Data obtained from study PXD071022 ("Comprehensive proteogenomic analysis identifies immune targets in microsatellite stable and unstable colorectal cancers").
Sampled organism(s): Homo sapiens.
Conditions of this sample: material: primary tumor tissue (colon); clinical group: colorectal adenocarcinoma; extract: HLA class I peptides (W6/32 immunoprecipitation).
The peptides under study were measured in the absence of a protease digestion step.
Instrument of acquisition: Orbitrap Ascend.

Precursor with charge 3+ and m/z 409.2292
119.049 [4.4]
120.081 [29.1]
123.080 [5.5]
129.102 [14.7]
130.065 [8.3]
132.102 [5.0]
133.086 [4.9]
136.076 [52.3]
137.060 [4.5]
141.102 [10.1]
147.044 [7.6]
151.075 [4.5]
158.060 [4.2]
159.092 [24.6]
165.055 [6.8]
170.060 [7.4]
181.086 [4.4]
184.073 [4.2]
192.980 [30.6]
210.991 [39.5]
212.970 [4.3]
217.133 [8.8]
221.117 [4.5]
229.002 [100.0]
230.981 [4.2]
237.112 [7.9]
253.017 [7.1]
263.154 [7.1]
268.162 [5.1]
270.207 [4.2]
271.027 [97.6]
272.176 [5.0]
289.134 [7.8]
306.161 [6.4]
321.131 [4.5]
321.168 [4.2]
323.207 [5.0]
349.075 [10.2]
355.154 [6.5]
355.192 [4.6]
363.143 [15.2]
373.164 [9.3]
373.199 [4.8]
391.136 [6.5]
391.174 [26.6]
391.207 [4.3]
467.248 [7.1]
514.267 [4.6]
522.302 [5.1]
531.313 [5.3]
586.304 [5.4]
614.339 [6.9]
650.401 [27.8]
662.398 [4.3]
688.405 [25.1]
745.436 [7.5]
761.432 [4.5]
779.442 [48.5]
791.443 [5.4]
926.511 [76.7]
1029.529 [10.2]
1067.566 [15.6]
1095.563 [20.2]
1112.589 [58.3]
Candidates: {"IWFEKRLAY": "99%"}
Elemental formula: C61H88N14O13 | Monoisotopic mass: 1224.6655 Da | Intensity explained: 36% | Backbone bonds with an ion: 5 of 8 | Taxon: Homo sapiens | Observed mass: 1224.666 Da | Residues whose order the peaks leave open: R6-Y9
Peak identities:
- 120.081: immonium F
- 136.076: immonium Y
- 159.092: immonium W
- 272.176: a2
- 522.302: y4
- 650.401: y5
- 761.432: y6-H2O
- 779.442: y6
- 926.511: y7
- 1095.563: y8-NH3
- 1112.589: y8